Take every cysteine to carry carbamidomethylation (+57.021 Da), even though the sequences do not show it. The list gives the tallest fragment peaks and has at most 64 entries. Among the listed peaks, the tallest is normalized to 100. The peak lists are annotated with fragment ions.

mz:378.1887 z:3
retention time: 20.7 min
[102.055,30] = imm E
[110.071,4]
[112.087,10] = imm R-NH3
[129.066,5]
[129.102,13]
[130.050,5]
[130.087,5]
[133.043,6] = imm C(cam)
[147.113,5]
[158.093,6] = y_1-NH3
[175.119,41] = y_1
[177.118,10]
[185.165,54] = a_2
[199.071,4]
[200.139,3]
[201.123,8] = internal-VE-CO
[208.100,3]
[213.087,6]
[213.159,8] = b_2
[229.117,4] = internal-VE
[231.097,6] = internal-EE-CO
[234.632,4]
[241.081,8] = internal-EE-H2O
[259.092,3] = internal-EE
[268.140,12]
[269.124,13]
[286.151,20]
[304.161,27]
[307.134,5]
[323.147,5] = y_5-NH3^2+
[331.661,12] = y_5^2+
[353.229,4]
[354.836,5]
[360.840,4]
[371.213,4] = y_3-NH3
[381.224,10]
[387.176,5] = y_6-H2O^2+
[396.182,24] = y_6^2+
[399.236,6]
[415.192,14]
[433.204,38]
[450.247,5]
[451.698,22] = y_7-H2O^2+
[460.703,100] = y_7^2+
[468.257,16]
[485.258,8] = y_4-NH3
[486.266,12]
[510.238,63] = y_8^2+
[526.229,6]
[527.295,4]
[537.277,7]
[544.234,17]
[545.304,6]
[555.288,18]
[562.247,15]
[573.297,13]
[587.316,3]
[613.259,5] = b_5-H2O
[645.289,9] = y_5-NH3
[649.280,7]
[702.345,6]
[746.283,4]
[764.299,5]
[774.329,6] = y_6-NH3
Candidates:
* LVEECNGRR	99%
PTMs: only the fixed ones
Precursor error: -1.1 ppm
Explained intensity: 55%
Cleavages seen: 5 of 8
Organism: Mus musculus
Residues the ladder does not order: C5-R8
Another precursor seems to contribute: ERISSEEER (3+, m/z 378.85): b_2 286.151, y_2 304.161, b_3 399.236, y_3 433.204, b_4 486.266, y_4 562.247, b_5 573.297, y_5 649.280, b_6 702.345

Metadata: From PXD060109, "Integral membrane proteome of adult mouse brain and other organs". The sample originates from Mus musculus. Sample details: genotype: wild type; material: intestine; extract: integral membrane fraction (carbonate-extracted); time: adult. Enzymatic digestion was performed using trypsin.